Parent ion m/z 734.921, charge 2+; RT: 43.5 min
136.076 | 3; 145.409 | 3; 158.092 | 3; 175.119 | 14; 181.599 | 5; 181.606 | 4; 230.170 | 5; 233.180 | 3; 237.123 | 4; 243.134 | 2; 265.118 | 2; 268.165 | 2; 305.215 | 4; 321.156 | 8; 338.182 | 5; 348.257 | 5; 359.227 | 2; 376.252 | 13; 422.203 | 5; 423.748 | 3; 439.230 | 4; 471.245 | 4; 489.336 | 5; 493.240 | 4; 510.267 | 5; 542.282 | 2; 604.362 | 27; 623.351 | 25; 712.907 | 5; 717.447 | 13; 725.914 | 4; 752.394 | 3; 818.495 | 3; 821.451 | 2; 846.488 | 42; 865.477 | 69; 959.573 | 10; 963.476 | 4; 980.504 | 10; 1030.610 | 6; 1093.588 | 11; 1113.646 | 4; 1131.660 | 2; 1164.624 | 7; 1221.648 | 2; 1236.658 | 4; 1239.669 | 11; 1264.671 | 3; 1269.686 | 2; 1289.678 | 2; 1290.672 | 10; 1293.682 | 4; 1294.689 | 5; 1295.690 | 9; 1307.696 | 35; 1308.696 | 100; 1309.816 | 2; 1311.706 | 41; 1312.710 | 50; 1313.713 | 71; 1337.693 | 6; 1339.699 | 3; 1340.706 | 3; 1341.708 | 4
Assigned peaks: 136.076 imm. Y; 158.092 y1-NH3+; 175.119 y1+; 237.123 int(TY-CO); 243.134 int(IE); 265.118 int(TY); 305.215 cleaved tag; 321.156 y2-NH3+; 338.182 y2+; 348.257 a1+; 376.252 b1+; 422.203 y3-NH3+; 439.230 y3+; 471.245 int(LDIE); 489.336 b2+; 493.240 y4-NH3+; 510.267 y4+; 604.362 b3+; 623.351 y5+; 717.447 b4+; 725.914 p-H2O++; 752.394 y6+; 818.495 a5+; 846.488 b5+; 865.477 y7+; 959.573 b6+; 963.476 y8-NH3+; 980.504 y8+; 1030.610 b7+; 1093.588 y9+; 1113.646 b8-H2O+; 1131.660 b8+
Interpretation: (+304.21)-ALDIEIATYR (tentative) / (+304.21)-ALDLEIATYR (tentative)
The I/L forms fit the peaks equally well.

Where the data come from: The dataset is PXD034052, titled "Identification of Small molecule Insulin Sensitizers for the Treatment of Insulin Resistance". Sample source (organism): Mus musculus. Reduction, alkylation, SP3 cleanup, trypsin/Lys-C digestion, TMTpro-16plex labelling, pooling, basic pH reverse-phase fractionation (24 fractions, 12 analysed), stage-tip desalting, LC-MS/MS on Orbitrap Eclipse. Conditions of this sample: multiplex: pooled TMTpro-16plex channels of mixed experimental conditions. Digestion: trypsin. Acquisition: HCD on Orbitrap Eclipse.